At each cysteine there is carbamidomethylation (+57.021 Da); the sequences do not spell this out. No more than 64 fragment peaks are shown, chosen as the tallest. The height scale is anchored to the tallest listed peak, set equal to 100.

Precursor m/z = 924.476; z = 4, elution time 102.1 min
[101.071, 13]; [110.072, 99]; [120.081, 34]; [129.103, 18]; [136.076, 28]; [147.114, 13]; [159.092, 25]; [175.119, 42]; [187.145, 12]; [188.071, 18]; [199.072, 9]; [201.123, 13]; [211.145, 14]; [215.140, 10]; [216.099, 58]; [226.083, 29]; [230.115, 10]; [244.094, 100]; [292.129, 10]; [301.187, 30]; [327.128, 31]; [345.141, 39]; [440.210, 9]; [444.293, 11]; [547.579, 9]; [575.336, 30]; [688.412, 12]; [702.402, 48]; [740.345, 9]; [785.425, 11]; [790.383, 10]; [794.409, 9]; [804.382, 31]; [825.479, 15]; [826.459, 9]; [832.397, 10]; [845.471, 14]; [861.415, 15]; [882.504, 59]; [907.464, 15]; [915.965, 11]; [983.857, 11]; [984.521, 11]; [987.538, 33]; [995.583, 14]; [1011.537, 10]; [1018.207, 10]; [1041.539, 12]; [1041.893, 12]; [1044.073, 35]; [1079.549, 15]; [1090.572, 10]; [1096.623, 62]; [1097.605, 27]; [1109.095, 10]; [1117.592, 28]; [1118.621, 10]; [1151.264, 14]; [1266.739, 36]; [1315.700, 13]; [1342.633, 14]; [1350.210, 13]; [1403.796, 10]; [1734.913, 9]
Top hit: NETLDATHLAEFHQIEGVVADHGLTLGHLMGVLR via the M+1 peak (prob. 90%)
Modified residues: none | Chemical formula: C162H257N47O50S | Explained intensity: 65% | Source protein: Phenylalanine--tRNA ligase alpha subunit (FARSA, Q9Y285) | Location: 359-392 | Organism: Homo sapiens | Stretches of unproven order: N1-E2, L4-T7, H8-L9, A10-F12, E16-D21, G23-L24, G31-L33
Fragment ions:
* 101.071 = Q immonium
* 110.072 = H immonium
* 120.081 = F immonium
* 175.119 = y1
* 187.145 = TL-CO internal
* 215.140 = TL internal
* 216.099 = a2
* 226.083 = b2-H2O
* 244.094 = b2
* 327.128 = b3-H2O
* 345.141 = b3
* 440.210 = b4-H2O
* 444.293 = y4
* 575.336 = y5
* 688.412 = y6
* 702.402 = y13^2
* 740.345 = b13^2
* 804.382 = b14^2
* 825.479 = y7
* 882.504 = y8
* 983.857 = y27^3
* 987.538 = y19^2
* 995.583 = y9
* 1044.073 = y20^2
* 1096.623 = y10
* 1266.739 = y12
* 1342.633 = b12
* 1350.210 = y25^2
* 1403.796 = y13

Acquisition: The sample originates from Homo sapiens. Digested with trypsin. Fragmentation was carried out by HCD.